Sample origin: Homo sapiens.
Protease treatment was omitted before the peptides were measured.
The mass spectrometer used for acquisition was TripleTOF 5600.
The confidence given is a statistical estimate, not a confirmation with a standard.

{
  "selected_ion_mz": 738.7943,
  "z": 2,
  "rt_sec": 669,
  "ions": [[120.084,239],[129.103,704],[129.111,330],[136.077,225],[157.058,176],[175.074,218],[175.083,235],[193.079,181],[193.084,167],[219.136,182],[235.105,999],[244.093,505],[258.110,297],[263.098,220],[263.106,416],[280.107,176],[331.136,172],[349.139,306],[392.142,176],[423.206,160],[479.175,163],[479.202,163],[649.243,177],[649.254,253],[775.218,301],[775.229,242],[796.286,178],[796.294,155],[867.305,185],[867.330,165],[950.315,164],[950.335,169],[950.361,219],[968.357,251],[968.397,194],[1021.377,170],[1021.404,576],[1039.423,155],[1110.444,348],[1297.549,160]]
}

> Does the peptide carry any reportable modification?
Yes, the peptide is modified: oxidation on M6.

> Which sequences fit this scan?
DFEQEM(+15.99)ATAASSSS (99%)

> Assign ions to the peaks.
imm F 120.084; y(2)-H2O 175.074; y(2) 193.084; a(2) 235.105; internal-EQ 258.110; b(2) 263.106; y(4)-H2O 349.139; b(3) 392.142; b(5) 649.243; b(6) 796.286; b(7) 867.330; b(8)-H2O 950.361; b(8) 968.357; b(9)-H2O 1021.404; b(9) 1039.423; b(10) 1110.444